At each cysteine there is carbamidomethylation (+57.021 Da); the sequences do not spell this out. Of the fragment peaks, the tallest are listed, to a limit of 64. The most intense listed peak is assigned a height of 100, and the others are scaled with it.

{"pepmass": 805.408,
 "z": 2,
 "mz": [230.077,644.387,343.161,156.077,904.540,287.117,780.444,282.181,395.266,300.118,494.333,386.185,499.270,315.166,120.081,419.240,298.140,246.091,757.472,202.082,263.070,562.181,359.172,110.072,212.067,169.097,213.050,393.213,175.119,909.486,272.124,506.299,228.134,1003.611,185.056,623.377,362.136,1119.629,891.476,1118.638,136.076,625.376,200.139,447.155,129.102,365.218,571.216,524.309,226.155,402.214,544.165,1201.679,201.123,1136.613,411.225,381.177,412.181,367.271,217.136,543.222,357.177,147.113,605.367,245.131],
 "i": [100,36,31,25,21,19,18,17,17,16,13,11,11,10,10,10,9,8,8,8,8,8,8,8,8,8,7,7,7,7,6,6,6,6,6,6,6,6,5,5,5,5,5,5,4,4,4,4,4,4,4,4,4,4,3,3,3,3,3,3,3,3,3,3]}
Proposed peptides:
- DNIMNIEPAILVMH | 99%
PTMs: none
Chemical formula: C70H116N18O21S2
Calculated monoisotopic mass: 1608.8004 Da
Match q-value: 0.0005
Residues whose order the peaks leave open: D1-N2, N5-I6, P8-I10
Peak labels: 110.072: imm(H); 156.077: y1+; 169.097: internal PA; 200.139: internal NI-CO; 202.082: a2+; 212.067: b2-H2O+; 213.050: b2-NH3+; 217.136: internal IM-CO; 228.134: internal NI; 230.077: b2+; 245.131: internal IM; 246.091: internal MN; 282.181: internal PAI; 287.117: y2+; 298.140: internal EPA; 315.166: a3+; 343.161: b3+; 357.177: internal NIE; 359.172: internal NIM; 386.185: y3+; 395.266: internal PAIL; 411.225: internal IEPA; 494.333: internal PAILV; 499.270: y4+; 571.216: b5-NH3+; 625.376: internal PAILVM; 780.444: y7+; 891.476: y8-H2O+; 909.486: y8+; 1136.613: y10+

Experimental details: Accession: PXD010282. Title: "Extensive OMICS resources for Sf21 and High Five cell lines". Organisms in this study: Spodoptera frugiperda and Trichoplusia ni. The proteins underwent trypsin digestion. The peak lists were processed by MaxQuant, which moves fragments of known charge to their 1+ m/z.